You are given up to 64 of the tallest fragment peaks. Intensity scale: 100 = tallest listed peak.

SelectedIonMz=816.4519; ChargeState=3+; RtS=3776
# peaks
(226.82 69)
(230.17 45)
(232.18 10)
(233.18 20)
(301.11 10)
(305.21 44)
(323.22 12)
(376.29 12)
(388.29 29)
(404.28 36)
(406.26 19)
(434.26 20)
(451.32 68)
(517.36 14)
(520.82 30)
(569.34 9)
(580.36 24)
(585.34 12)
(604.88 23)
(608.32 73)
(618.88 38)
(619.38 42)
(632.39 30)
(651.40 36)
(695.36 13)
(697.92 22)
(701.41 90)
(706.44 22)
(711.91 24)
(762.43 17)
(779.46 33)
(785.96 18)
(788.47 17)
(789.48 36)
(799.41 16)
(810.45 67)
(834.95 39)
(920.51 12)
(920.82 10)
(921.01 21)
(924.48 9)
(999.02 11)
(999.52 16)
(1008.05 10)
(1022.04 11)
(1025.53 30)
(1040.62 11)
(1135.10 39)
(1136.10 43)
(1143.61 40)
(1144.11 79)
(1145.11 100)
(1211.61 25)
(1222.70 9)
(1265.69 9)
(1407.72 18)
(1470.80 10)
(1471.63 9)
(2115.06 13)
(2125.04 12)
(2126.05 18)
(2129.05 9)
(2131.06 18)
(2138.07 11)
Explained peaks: y1 (451.32), y2 (580.36), y3 (651.40), y4 (779.46), y6 (1025.53), y7 (1211.61), y9 (1407.72), y10^2 (920.51), b1 (406.26), b3 (608.32), b4 (1040.62), b4^2 (520.82), b5^2 (569.34), b6^2 (618.88), b7^2 (711.91), b9^2 (834.95), b12^2 (999.02), y4-NH3 (762.43), y9-H2O^2 (695.36), parent-H2O^3 (810.45), intact tag (305.21), b6^2 iso1 (619.38), y10^2 iso1 (921.01), b12^2 iso1 (999.52)
Ranking: {"(tmtpro)-TSDK(tmtpro)PVWMDQAEK(tmtpro)": 0.99}
Chemical formula: C90[13C]21H178N20[15N]6O32S
Explained intensity: 41%
Backbone bonds with an ion: 10 of 12
Order taken from the database: S2-D3, M8-D9

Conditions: The peptides result from digestion with trypsin. Measured on Orbitrap Fusion Lumos.